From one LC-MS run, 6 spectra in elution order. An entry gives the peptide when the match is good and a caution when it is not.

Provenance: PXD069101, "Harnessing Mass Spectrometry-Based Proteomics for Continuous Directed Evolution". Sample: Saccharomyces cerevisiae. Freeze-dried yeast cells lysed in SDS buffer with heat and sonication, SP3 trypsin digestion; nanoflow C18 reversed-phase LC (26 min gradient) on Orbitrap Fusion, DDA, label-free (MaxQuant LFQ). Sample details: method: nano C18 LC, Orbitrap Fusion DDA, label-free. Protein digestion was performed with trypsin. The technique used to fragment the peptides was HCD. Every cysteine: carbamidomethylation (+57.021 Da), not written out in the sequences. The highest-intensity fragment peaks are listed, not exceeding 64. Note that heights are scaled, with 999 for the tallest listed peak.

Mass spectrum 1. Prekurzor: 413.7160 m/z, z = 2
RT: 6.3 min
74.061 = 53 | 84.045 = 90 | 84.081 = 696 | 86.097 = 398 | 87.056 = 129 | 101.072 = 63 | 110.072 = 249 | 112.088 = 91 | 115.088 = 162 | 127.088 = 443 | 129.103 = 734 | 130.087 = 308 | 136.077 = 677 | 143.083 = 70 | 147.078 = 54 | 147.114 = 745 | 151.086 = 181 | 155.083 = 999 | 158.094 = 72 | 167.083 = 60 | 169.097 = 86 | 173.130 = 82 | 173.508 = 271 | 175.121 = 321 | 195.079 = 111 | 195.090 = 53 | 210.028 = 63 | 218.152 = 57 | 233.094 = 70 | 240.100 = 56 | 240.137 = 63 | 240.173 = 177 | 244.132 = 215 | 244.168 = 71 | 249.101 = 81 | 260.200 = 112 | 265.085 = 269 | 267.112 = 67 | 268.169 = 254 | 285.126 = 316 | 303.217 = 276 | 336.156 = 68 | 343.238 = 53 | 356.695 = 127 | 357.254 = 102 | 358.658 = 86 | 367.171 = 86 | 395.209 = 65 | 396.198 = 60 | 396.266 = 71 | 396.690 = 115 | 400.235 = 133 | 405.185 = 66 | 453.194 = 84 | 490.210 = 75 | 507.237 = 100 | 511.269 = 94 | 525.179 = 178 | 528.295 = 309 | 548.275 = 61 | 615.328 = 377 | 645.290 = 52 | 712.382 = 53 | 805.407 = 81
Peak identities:
147.078	y1
244.132	y2
400.235	y3
528.295	y4
615.328	y5
712.382	y6
356.695	y6++
511.269	y4-NH3
195.079	b2-NH3
87.056	a1
84.045	imm(Q-NH3)
101.072	imm(Q)
112.088	imm(R-NH3)
Top candidate: NPSQRPQ (prob. 0.90)

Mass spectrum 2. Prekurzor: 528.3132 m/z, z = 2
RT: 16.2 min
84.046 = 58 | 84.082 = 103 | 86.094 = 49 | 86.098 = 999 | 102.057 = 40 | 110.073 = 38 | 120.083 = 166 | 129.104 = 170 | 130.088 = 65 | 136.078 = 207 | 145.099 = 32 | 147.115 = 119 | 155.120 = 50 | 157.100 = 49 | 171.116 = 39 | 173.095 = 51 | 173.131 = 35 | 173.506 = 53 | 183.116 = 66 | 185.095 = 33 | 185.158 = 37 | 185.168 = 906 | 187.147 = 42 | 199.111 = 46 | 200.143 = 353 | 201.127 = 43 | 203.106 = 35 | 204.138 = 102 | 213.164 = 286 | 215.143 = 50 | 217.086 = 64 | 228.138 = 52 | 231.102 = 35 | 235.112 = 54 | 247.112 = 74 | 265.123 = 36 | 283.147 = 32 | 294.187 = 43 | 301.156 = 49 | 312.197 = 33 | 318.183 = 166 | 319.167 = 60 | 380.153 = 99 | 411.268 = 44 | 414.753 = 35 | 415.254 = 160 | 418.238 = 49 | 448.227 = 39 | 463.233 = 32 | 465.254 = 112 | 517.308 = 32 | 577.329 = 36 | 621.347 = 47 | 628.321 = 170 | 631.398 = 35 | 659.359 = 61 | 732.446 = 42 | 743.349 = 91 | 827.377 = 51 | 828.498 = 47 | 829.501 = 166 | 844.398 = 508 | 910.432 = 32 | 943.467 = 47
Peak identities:
147.115	y1
204.138	y2
319.167	y3
418.238	y4
517.308	y5
828.498	y8
414.753	y8++
228.138	b2
129.104	y1-H2O
130.088	y1-NH3
301.156	y3-H2O
200.143	a2
294.187	int. LPT-H2O
312.197	int. LPT
411.268	int. PTIV
84.082	imm(K-NH3)
86.098	imm(L/I)
Top candidate: NLPTIVVN(+0.98)GK (prob. 0.70)

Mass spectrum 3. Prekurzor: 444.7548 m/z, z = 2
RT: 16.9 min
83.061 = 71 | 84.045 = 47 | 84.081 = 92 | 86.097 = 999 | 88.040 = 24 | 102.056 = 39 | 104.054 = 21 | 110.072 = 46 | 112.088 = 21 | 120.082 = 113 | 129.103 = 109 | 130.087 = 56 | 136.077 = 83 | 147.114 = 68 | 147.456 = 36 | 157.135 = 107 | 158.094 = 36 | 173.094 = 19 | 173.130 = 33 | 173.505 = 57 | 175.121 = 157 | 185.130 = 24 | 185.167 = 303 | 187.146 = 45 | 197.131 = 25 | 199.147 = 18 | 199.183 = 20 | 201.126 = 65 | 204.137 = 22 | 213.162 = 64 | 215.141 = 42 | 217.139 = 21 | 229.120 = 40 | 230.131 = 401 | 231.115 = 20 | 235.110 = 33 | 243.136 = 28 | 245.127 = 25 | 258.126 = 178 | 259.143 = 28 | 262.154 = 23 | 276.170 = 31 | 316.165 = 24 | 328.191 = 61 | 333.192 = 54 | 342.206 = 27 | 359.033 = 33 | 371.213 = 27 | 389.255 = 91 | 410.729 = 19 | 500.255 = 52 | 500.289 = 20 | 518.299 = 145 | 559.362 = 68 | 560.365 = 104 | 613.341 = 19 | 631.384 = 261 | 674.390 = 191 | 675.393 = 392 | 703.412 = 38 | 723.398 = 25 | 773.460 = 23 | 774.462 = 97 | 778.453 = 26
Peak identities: nothing assigned
Top candidate: not identified

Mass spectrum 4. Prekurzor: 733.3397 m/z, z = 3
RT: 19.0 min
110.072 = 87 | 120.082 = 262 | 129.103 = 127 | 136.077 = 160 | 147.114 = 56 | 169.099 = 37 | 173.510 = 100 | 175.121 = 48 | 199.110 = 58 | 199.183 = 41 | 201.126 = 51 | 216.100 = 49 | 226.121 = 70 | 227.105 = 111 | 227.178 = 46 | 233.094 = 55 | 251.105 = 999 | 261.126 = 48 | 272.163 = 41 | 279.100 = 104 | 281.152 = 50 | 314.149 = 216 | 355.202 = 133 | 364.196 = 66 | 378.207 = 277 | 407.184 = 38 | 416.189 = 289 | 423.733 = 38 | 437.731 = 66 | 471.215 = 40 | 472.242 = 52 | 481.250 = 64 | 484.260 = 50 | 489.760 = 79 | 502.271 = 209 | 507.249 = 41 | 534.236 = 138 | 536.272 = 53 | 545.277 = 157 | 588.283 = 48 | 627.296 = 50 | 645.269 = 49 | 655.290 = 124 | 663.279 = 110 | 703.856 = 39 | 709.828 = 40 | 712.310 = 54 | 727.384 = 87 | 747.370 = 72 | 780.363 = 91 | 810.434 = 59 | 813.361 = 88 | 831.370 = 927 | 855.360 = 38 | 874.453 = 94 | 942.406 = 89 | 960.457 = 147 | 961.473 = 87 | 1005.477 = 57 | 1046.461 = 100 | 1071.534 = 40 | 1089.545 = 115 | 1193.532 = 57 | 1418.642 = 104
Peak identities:
314.149	y3
534.236	y5
663.279	y6
831.370	y8
416.189	y8++
1046.461	y10
1193.532	y11
1418.642	y13
709.828	y13++
960.457	y17++
279.100	b2
780.363	b6
1005.477	b8
645.269	y6-H2O
813.361	y8-H2O
407.184	y8-H2O++
942.406	y9-NH3
471.215	y9-H2O++
251.105	a2
169.099	int. PA
199.110	int. PE-CO
216.100	int. SQ
226.121	int. PQ
227.105	int. PE
261.126	int. YP
355.202	int. PEK
502.271	int. PEKF
588.283	int. PQFSQ
655.290	int. PAEGYH
727.384	int. PEKFPQ
110.072	imm(H)
120.082	imm(F)
136.077	imm(Y)
Top candidate: DYPEKFPQFSQPAEGYHGT (prob. 0.90)

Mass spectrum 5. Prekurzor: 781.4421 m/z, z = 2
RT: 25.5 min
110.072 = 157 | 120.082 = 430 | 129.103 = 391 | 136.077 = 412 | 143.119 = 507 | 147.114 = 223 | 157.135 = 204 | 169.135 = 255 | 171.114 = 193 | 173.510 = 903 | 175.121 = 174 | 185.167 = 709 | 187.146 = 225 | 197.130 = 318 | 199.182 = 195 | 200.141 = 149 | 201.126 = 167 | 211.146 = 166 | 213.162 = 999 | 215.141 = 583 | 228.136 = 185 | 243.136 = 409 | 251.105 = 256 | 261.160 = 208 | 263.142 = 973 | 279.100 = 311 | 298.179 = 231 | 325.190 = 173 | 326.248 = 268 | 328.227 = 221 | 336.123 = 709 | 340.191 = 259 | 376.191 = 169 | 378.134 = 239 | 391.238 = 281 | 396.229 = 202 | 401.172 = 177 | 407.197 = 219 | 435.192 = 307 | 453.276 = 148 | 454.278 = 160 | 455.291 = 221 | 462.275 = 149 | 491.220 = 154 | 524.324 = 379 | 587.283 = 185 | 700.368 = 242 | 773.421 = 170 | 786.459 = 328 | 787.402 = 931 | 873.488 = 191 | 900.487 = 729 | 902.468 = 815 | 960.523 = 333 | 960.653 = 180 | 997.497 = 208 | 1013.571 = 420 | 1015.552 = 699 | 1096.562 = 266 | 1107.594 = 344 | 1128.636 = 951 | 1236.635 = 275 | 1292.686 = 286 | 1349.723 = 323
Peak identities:
263.142	y2
391.238	y3
462.275	y4
786.459	y7
960.523	y9
1107.594	y10
1236.635	y11
1349.723	y12
213.162	b2
326.248	b3
455.291	b4
873.488	b8
185.167	a2
325.190	int. PNI
396.229	int. PNIA
524.324	int. PNIAK
120.082	imm(F)
Top candidate: VIIEFSSPNIAKPF (prob. 0.99)

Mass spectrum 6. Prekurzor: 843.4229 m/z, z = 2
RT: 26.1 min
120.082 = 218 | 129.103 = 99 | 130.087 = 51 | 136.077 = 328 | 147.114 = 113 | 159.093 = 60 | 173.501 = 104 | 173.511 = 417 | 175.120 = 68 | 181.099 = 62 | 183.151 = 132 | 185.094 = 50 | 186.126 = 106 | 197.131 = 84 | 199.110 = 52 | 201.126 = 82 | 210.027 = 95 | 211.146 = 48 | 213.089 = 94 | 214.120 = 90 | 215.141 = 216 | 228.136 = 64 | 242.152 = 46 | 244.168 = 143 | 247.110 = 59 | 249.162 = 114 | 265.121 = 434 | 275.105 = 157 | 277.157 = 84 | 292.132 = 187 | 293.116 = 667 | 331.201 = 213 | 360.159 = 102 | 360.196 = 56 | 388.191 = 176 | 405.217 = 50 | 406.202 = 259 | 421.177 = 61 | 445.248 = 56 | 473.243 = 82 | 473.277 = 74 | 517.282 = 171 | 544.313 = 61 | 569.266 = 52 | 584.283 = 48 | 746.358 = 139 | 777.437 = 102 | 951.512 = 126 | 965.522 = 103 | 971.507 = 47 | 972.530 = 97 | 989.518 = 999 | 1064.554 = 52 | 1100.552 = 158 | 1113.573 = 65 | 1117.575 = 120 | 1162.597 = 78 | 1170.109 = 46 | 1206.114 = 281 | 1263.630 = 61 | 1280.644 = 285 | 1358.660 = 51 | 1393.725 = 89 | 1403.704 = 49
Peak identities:
147.114	y1
244.168	y2
331.201	y3
517.282	y4
777.437	y6
989.518	y8
1117.575	y9
1280.644	y10
1393.725	y11
293.116	b2
406.202	b3
569.266	b4
129.103	y1-H2O
130.087	y1-NH3
971.507	y8-H2O
1100.552	y9-NH3
275.105	b2-H2O
388.191	b3-H2O
265.121	a2
185.094	int. SP
213.089	int. PD
249.162	int. YI-CO
277.157	int. YI
292.132	int. YQ
360.159	int. PDF
405.217	int. IYQ
473.243	int. PDFI
746.358	int. PDFIWS
120.082	imm(F)
136.077	imm(Y)
159.093	imm(W)
Top candidate: EYIYQPDFIWSPK (prob. 0.99)